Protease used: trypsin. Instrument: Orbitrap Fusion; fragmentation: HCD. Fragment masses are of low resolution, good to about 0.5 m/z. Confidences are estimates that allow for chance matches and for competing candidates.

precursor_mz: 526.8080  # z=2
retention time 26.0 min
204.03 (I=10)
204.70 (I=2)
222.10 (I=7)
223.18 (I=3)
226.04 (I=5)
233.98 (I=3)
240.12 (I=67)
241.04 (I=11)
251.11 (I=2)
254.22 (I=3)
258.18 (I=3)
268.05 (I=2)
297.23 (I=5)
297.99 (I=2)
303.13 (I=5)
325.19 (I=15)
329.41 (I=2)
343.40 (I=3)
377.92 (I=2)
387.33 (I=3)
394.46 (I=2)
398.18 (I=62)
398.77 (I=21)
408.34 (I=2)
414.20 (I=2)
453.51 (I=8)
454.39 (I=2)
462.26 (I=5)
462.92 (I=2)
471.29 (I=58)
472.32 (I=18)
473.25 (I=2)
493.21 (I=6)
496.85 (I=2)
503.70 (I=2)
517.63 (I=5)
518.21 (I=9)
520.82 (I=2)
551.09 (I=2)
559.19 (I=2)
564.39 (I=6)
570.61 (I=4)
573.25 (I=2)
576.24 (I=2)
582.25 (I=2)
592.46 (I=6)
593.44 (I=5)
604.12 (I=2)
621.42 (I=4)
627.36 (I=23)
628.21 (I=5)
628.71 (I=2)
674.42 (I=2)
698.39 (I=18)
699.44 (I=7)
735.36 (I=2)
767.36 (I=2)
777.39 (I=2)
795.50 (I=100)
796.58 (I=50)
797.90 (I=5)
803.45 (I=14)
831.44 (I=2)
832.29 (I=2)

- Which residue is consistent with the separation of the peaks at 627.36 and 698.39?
  It works out to 71.03, which fits alanine (A) (residue mass 71.04).

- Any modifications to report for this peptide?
  Nope.

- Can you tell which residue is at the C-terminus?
  Lysine, symbol K.

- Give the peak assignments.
  - 204.03: y2+
- 303.13: y3+
- 471.29: y5+
- 627.36: y7+
- 698.39: y8+
- 795.50: y9+
- 462.26: y10++
- 258.18: b2+
- 777.39: y9-H2O+
- 240.12: b2-H2O+
- 408.34: b4-H2O+
- 564.39: b6-H2O+
- 398.18: y9++ or a4+
- 472.32: y5+ isotope
- 628.21: y7+ isotope
- 699.44: y8+ isotope
- 796.58: y9+ isotope

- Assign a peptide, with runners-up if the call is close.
  EKPAGVPAVGK
Probability correct: 99%
Other candidates: n/a